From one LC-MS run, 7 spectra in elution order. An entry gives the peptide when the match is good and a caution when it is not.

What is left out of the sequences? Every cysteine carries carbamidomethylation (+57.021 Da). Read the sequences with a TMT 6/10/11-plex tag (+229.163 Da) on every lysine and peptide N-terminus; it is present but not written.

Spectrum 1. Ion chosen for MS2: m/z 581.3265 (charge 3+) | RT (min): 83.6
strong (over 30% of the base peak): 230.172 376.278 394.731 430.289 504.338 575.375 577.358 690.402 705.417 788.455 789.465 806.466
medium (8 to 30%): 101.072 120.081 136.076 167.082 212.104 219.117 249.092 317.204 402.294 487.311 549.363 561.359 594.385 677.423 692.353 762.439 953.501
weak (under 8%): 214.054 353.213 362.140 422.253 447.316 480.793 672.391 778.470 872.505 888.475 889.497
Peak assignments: 376.278: y1 +K | 504.338: y2 +Q | 788.455: b5 | 889.497: b6 +T | 487.311: y2-NH3 | 101.072: immonium Q | 136.076: immonium Y | 230.172: tag ion
Suggested sequence: LQSMVTGYEQK
Match confidence: 65%

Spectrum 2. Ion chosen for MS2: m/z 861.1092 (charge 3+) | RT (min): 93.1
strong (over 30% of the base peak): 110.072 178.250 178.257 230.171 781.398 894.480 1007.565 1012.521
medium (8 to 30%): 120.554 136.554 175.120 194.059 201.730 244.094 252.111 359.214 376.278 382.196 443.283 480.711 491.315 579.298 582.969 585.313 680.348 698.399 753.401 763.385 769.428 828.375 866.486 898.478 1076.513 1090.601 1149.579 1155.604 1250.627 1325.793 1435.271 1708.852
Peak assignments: 175.120: y1 +R | 1076.513: y10 | 359.214: b1 +E | 579.298: b3 +YG | 680.348: b4 +T | 781.398: b5 +T | 894.480: b6 +I | 1007.565: b7 +L | 753.401: b11++ | 585.313: y6-CH4SO | 698.399: y7-CH4SO | 898.478: y9-CH4SO | 1012.521: y10-CH4SO | 1149.579: y11-CH4SO | 1250.627: y12-CH4SO | 763.385: b5-H2O | 1090.601: b8-CH4SO | 866.486: a6 | 110.072: immonium H | 230.171: tag ion
Suggested sequence: EYGTTILM(ox)ITHNEAIAAM(ox)ANR
Match confidence: 90%

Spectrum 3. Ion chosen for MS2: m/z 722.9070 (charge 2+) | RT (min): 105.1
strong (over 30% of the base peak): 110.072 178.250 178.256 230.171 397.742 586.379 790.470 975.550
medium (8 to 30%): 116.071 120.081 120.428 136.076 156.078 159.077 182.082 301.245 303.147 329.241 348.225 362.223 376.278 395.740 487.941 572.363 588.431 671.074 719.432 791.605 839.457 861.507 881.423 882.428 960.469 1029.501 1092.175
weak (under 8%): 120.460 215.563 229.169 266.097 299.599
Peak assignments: no ion series assigned
Suggested sequence: no peptide assigned

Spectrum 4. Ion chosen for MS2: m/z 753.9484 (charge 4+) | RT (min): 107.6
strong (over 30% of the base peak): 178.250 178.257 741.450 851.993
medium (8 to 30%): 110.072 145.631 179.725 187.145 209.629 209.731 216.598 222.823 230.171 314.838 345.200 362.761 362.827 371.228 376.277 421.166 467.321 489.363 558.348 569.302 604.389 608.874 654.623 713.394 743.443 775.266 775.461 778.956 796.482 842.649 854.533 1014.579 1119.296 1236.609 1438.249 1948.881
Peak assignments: 376.277: y1 +K | 489.363: y2 +I | 604.389: y3 +D | 741.450: y4 +H | 371.228: y4++ | 854.533: y5 +I | 558.348: b6++ | 608.874: b7++ +T | 851.993: b12++ | 743.443: b10-H2O++ | 778.956: b11-H2O++ | 1014.579: b15-H2O++ | 110.072: immonium H | 230.171: tag ion
Suggested sequence: KLAEQSTLSSAQIETIIHDIK
Match confidence: 90%

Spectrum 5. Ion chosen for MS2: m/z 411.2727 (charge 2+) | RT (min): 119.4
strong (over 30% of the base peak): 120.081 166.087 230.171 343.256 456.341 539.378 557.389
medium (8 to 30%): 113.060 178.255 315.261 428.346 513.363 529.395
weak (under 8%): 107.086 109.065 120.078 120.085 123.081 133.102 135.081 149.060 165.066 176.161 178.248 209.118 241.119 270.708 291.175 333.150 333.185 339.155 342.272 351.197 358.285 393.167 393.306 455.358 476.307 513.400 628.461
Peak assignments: no ion series assigned
Suggested sequence: none found

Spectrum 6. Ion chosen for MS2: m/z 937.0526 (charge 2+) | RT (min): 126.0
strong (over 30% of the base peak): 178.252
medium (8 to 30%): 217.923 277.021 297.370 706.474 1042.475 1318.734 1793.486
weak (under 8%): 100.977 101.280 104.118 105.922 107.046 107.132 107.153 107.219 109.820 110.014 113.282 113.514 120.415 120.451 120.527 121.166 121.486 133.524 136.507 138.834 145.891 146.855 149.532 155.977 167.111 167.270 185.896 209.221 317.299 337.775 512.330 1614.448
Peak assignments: no ion series assigned
Suggested sequence: no reliable match

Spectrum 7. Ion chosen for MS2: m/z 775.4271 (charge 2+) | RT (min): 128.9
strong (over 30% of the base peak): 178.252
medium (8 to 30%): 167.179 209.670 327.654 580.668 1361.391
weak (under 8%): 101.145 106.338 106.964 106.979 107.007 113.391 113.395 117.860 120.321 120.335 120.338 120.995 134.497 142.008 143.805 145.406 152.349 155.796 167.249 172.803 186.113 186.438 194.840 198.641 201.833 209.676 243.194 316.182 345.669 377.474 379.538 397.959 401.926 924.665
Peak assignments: no ion series assigned
Suggested sequence: no reliable match

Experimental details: Organism of origin: Desulfitobacterium hafniense DCB-2. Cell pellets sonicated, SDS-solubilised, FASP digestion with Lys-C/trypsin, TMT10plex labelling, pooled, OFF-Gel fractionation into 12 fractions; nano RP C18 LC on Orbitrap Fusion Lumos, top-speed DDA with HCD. Sample conditions: strain: DCB-2; material: cells; extract: OFF-Gel peptide fraction; fraction: 05. The protease used was trypsin. The fragmentation method was HCD, and the measurements were made on Orbitrap Fusion Lumos.